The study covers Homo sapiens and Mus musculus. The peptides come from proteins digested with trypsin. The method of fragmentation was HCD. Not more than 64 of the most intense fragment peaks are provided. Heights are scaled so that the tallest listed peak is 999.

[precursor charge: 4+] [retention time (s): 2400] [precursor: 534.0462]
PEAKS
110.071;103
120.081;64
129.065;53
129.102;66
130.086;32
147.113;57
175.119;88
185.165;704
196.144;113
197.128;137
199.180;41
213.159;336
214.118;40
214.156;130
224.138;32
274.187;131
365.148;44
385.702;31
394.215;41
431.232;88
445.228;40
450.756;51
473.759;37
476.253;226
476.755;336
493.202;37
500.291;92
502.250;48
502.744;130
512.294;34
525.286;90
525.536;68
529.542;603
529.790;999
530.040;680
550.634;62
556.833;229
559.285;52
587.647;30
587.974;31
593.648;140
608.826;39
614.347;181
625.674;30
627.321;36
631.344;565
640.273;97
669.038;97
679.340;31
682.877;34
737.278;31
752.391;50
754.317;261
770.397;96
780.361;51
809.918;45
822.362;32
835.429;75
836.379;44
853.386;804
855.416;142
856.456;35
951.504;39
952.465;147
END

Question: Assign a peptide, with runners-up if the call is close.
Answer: QILEREHDLVLPMREVR - 99%

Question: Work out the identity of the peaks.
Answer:
- 175.119: y1
- 274.187: y2
- 394.215: y6++
- 450.756: y7++
- 500.291: y8++
- 556.833: y9++
- 614.347: y10++
- 682.877: y11++
- 550.634: y13+++
- 593.648: y14+++
- 631.344: y15+++
- 473.759: y15++++
- 669.038: y16+++
- 770.397: y6-NH3
- 385.702: y6-NH3++
- 224.138: b2-H2O
- 752.391: b6-NH3
- 445.228: b7-NH3++
- 502.250: b8-H2O++
- 502.744: b8-NH3++
- 559.285: b9-NH3++
- 214.156: a2
- 529.542: p-H2O++++
- 529.790: p-NH3++++
- 185.165: int. LV-CO
- 213.159: int. LV
- 110.071: imm. H
- 530.040: p-NH3++++ M+1